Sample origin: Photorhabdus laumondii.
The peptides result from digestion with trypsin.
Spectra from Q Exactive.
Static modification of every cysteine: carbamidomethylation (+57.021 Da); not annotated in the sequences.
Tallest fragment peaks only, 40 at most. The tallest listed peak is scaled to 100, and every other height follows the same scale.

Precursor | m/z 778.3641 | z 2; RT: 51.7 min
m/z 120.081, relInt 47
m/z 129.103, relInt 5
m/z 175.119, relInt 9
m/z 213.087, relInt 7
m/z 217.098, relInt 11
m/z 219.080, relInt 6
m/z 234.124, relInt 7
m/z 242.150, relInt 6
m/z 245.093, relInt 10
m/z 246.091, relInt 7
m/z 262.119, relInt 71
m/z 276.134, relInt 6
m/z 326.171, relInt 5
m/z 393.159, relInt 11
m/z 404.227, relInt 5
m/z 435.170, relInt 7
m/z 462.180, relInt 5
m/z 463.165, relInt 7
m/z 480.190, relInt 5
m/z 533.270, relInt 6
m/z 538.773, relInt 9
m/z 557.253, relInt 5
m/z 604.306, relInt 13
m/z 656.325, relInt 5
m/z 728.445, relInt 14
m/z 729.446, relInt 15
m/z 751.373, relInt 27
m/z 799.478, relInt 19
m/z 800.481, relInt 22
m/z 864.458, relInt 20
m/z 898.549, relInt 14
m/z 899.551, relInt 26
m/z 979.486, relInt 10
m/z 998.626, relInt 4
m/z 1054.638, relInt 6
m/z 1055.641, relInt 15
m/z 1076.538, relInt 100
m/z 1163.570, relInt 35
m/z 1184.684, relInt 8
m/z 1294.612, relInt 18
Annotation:
175.119 → y1
404.227 → y3
533.270 → y4
604.306 → y5
751.373 → y6
864.458 → y7
979.486 → y8
1076.538 → y9
538.773 → y9 2+
1163.570 → y10
1294.612 → y11
262.119 → b2
393.159 → b3
480.190 → b4
245.093 → b2-NH3
462.180 → b4-H2O
463.165 → b4-NH3
234.124 → a2
213.087 → int PD
219.080 → int MS
246.091 → int NM
326.171 → int PDI
120.081 → immonium F
Assignment: FNMSPDIFAEQTR (confidence 99%)
PTMs: none; Chemical formula: C68H102N18O22S; Theoretical neutral mass: 1554.7137 Da; Error: -0.0 ppm; Share of listed intensity explained: 70%; Backbone bonds with an ion: 10 of 12; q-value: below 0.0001; Protein's organism: Photorhabdus laumondii; Residues the ladder does not order: F1-N2, Q11-T12